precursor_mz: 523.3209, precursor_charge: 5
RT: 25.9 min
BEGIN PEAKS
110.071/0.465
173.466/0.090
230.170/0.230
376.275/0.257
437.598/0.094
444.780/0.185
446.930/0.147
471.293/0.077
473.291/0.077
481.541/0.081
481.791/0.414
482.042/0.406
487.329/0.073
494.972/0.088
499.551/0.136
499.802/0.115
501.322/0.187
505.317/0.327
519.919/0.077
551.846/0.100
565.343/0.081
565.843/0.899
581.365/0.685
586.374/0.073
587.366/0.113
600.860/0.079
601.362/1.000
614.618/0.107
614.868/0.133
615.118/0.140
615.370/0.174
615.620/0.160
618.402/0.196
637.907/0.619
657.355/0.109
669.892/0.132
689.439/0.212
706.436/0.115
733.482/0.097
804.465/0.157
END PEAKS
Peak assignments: 601.36 = b7(2+), 565.84 = b6(2+), 581.37 = y6(2+), 637.91 = y7(2+), 110.07 = immonium H, 505.32 = y2, 376.28 = y1, 230.17 = intact tag, 689.44 = y4, 618.40 = y3, 501.32 = b5(2+), 444.78 = b4(2+), 804.47 = y5, 446.93 = b8(3+), 669.89 = b8(2+), 706.44 = y8(2+), 494.97 = y9(3+), 473.29 = int(K(+229.16)D), 519.92 = prec-17(5+), 471.29 = y8(3+), 586.37 = int(IK(+229.16)D)
First choice: (+229.16)-AK(+229.16)ETIEAHIK(+229.16)DALEK(+229.16) [near certain, 99%]
Modifications: a TMT 6/10/11-plex tag on the N-terminus, a TMT 6/10/11-plex tag on K2, a TMT 6/10/11-plex tag on K10 and a TMT 6/10/11-plex tag on K15 | Precursor error: -1.5 ppm | Backbone bonds with an ion: 11 of 14 | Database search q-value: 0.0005 | Protein match: aldehyde dehydrogenase (NAD(+)) (CTHT_0031090, G0S486) | Position in protein: 313-327 | Order not shown by the fragments: A1-T4

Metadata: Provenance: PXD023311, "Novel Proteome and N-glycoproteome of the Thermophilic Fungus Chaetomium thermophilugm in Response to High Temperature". Organism of origin: Thermochaetoides thermophila. Experimental condition: strain: CGMCC 3.17990; material: mycelium; medium: CCM medium; time: 3 days growth; temperature: 30, 50 and 55 °C mixed in one TMT set; fraction: 8. Digest: trypsin. Mass spectrometer: Q Exactive Plus. Fragmentation method: HCD.